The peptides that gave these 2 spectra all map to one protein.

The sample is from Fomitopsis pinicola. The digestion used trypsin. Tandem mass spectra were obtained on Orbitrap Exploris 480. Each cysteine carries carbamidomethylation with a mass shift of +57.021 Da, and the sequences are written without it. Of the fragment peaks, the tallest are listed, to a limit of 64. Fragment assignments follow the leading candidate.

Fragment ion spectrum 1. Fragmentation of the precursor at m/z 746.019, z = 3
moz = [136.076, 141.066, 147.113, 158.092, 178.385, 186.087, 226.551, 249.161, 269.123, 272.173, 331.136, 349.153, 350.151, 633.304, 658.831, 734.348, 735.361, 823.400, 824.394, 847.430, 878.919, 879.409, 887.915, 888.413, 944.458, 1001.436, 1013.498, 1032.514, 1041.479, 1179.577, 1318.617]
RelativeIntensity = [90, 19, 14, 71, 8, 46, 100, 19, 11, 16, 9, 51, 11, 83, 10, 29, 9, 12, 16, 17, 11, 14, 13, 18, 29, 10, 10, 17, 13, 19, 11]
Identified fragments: y1 +K (147.113), y6 (633.304), y7 +T (734.348), y8 +I (847.430), y10 +GQ (1032.514), y11 +F (1179.577), y12^2+ +H (658.831), y15^2+ +NSQ (823.400), y16^2+ +E (887.915), y17^2+ +L (944.458), b2 +NA (186.087), b3 +Y (349.153), b16^2+ (879.409), y16-H2O^2+ (878.919), b3-H2O (331.136), a2 (158.092), PGN internal (269.123), immonium Y (136.076), y16^2+ isotope (888.413)
Shortlist:
  NAYLENSQHFGQITPGNSMK: almost certain, 99%

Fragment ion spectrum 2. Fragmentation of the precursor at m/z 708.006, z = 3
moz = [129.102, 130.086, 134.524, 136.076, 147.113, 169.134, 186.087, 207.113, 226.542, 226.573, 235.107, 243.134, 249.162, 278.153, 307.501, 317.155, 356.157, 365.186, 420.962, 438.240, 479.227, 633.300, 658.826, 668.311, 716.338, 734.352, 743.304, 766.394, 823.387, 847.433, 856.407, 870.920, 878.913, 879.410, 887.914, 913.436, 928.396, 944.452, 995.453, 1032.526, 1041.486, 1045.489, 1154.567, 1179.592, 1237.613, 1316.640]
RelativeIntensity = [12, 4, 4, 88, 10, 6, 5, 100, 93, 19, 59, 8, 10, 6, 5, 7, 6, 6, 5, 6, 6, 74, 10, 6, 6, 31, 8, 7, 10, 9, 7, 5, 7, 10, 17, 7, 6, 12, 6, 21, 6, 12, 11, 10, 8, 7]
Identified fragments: y1 +K (147.113), y2 +M (278.153), y3 +S (365.186), y4 +N (479.227), y6 +PG (633.300), y6^2+ (317.155), y7 +T (734.352), y8 +I (847.433), y10 +GQ (1032.526), y11 +F (1179.592), y12 +H (1316.640), y12^2+ (658.826), y15^2+ +NSQ (823.387), y16^2+ +E (887.914), y17^2+ +L (944.452), b2 +AY (235.107), b16^2+ (879.410), y1-H2O (129.102), y1-NH3 (130.086), y7-H2O (716.338), y16-H2O^2+ (878.913), a2 (207.113), GQ internal (186.087), LE internal (243.134), PGNS internal (356.157), immonium Y (136.076)
Shortlist:
  AYLENSQHFGQITPGNSMK: almost certain, 99%

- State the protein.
  Beta-xylanase (FOMPIDRAFT_114031, S8EHI0, Fomitopsis schrenkii).

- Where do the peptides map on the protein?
  NAYLENSQHFGQITPGNSMK (70-89), AYLENSQHFGQITPGNSMK (71-89).

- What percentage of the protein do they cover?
  In residues: 20 of 328, or 6%.